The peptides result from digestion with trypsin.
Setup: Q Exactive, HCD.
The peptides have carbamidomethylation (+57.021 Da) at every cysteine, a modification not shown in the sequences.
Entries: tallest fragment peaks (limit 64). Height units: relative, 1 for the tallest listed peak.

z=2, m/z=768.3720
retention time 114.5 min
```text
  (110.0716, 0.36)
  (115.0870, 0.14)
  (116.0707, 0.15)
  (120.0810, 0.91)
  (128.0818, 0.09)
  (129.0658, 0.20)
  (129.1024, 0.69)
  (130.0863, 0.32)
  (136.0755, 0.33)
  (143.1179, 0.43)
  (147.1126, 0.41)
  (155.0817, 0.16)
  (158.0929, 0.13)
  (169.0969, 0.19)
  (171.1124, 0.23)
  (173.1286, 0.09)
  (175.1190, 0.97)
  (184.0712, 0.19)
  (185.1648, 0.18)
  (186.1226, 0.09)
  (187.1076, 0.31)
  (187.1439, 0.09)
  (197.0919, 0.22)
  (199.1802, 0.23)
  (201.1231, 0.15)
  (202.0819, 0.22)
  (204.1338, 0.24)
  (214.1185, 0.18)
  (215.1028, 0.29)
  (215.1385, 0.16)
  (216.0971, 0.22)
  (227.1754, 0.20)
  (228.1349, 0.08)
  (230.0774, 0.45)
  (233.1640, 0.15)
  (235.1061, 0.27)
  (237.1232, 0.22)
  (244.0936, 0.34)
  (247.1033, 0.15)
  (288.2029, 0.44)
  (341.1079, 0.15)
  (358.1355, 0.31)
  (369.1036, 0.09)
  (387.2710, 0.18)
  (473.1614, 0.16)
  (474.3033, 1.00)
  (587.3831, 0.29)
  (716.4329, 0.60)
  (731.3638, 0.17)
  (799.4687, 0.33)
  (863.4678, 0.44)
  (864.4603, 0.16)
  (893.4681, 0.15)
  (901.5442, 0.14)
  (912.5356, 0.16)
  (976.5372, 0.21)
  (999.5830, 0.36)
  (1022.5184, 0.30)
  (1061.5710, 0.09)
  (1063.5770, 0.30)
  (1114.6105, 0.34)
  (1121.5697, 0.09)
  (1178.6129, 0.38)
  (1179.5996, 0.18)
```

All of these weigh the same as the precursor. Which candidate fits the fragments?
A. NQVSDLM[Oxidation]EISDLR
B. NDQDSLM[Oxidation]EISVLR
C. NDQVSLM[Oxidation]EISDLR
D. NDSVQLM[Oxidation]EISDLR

(B)
b and y ion matches: 2 for A, 13 for B, 5 for C and 3 for D.

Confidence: 0.99
Fragment matches:
158.0929  y1-NH3
175.1190  y1
202.0819  a2
230.0774  b2
288.2029  y2
341.1079  b3-NH3
358.1355  b3
387.2710  y3
473.1614  b4
474.3033  y4
587.3831  y5
716.4329  y6
799.4687  y7-CH4SO
863.4678  y7
976.5372  y8
999.5830  y9-CH4SO
1063.5770  y9
1114.6105  y10-CH4SO
1178.6129  y10